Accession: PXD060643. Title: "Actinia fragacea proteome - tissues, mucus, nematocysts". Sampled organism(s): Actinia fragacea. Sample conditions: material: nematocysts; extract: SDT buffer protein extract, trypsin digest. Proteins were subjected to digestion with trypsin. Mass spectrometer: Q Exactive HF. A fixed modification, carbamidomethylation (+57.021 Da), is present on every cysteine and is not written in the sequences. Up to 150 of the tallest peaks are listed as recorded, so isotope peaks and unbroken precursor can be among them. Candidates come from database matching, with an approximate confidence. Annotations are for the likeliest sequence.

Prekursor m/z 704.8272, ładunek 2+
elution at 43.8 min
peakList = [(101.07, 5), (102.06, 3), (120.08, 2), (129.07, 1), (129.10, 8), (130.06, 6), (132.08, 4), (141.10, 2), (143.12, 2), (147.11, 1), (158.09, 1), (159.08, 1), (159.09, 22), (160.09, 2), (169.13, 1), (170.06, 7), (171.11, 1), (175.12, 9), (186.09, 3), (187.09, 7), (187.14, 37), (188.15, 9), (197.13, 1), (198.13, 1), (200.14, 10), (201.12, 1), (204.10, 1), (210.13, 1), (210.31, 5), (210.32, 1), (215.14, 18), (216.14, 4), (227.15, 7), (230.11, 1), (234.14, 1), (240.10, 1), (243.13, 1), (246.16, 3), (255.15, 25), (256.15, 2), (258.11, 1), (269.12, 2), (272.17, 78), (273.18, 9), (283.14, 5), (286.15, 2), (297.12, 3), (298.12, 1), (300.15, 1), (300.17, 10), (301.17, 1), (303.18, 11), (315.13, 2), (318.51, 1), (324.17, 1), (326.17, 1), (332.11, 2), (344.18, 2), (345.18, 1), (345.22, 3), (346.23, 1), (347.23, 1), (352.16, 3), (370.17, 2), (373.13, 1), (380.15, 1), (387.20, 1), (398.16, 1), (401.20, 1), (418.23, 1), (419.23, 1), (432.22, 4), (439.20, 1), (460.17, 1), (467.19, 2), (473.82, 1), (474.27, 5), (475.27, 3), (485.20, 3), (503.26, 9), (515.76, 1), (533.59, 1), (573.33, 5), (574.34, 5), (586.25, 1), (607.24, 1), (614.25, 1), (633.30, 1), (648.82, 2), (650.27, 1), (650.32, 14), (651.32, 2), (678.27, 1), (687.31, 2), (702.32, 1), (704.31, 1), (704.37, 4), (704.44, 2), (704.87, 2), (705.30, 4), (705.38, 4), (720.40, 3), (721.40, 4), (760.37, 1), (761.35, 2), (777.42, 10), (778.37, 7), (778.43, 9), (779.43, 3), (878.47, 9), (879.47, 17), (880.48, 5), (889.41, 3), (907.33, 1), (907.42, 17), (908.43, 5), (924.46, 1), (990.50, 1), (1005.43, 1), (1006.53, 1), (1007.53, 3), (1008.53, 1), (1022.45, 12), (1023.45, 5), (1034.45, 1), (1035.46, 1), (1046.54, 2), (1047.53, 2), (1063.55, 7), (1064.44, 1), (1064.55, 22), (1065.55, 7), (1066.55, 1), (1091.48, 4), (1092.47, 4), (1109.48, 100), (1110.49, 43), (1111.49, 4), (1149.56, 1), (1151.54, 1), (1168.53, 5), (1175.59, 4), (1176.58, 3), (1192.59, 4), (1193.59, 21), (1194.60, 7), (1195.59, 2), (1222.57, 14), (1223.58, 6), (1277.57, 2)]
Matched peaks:
101.07 imm(Q)
102.06 imm(E)
120.08 imm(F)
158.09 y1-NH3
159.09 imm(W)
160.09 imm(W) 13C
175.12 y1
201.12 internal IS
230.11 internal EQ-CO
240.10 internal EQ-H2O
258.11 internal EQ
272.17 a2
273.18 a2 13C
286.15 y2-NH3
300.17 b2
301.17 b2 13C
303.18 y2
332.11 internal SDE
373.13 internal DEQ
387.20 b3
432.22 y3
460.17 internal SDEQ
503.26 y4
633.30 y5-NH3
650.32 y5
651.32 y5 13C
760.37 y6-H2O
761.35 y6-NH3
889.41 y7-H2O
907.42 y7
908.43 y7 13C
1005.43 y8-NH3
1022.45 y8
1023.45 y8 13C
1091.48 y9-H2O
1109.48 y9
1110.49 y9 13C
1111.49 y9 13C2
1222.57 y10
1223.58 y10 13C
Likeliest peptide: WISDEQFAEQR, near certain
Modified residues: none
Elemental formula: C62H89N17O21
Monoisotopic mass: 1407.6419 Da
Precursor error: -1.5 ppm
Share of listed intensity explained: 49%
Bond coverage: 9 of 10
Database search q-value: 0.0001
Protein: Uncharacterized protein LOC116308077 (LOC116308077, A0A6P8J941)
Protein positions: 806-816
Measured neutral mass: 1407.640 Da
Residues the ladder does not order: E5-Q6
Probable second peptide in the scan: TLEGQTGFVEVAR (2+), giving b2 215.14, y2 246.16, b3 344.18, y3 345.22, b4 401.20, y4 474.27, y5 573.33, y6 720.40, y7 777.42, y8 878.47, y9 1006.53, y10 1063.55, y11 1192.59